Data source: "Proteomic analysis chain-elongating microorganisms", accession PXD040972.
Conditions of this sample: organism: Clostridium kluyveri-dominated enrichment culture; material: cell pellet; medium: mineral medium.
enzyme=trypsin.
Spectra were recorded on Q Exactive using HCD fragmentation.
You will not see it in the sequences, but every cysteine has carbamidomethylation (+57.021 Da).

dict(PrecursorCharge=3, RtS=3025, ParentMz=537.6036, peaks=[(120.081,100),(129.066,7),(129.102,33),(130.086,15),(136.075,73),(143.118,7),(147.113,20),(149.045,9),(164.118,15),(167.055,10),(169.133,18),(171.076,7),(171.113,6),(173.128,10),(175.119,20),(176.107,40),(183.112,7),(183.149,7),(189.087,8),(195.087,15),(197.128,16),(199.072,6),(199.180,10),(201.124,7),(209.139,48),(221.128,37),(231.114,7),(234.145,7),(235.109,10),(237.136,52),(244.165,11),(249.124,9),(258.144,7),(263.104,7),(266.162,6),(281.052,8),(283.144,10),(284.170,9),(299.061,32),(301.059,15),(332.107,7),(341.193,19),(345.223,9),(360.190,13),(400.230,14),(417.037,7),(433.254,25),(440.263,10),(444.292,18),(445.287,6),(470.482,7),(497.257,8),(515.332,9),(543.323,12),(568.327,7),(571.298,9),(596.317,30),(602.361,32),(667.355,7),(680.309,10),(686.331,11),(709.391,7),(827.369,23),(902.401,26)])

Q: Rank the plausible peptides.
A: HVPVYISEDMVGHK 99%

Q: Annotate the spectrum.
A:
136.075: imm. Y
237.136: b2
209.139: a2
129.102: y1-18
596.317: b5
902.401: y8
433.254: b4
147.113: y1
341.193: y3
130.086: y1-17
360.190: PVY internal
686.331: y6
440.263: y4
571.298: y5
284.170: y2
332.107: SED internal
568.327: a5
709.391: b6
266.162: y2-18

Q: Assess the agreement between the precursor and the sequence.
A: m/z calculated: 537.6047. Resulting error: -2.0 ppm.

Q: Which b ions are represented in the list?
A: b2, b4, b5 and b6.

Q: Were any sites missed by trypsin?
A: The peptide contains none.

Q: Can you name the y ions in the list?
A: y1, y2, y3, y4, y5, y6 and y8.